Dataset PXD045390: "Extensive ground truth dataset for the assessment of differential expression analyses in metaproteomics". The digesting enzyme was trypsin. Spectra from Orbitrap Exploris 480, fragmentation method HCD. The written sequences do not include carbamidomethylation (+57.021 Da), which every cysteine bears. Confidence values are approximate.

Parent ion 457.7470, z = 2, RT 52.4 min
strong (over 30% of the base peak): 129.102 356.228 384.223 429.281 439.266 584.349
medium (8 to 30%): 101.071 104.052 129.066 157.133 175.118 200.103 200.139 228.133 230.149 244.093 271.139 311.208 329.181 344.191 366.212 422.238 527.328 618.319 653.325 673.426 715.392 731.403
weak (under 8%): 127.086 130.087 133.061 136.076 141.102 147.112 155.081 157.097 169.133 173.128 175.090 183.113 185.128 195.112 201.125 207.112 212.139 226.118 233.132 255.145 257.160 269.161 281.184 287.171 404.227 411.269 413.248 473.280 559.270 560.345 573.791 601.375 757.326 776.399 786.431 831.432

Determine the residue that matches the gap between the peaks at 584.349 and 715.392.
gap=131.043; residue=methionine (M); residue mass=131.040

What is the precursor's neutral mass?
(m/z − 1.00728) × 2 = 913.479 Da.

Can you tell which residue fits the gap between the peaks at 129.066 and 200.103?
They sit 71.037 apart, and that matches alanine (A) (residue mass 71.037).

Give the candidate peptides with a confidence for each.
GAAMGPAALR, probability 0.99

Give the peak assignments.
584.349 → y6
200.103 → b3
527.328 → y5
129.066 → b2
715.392 → y7
175.118 → y1
104.052 → M immonium
101.071 → a2
413.248 → y4-NH3
786.431 → y8
Likely also present: NITDVDDKINAR, charge 3, m/z 458.57; its peaks: b2 228.133, b3 329.181, y4 473.280, y5 601.375, y7 831.432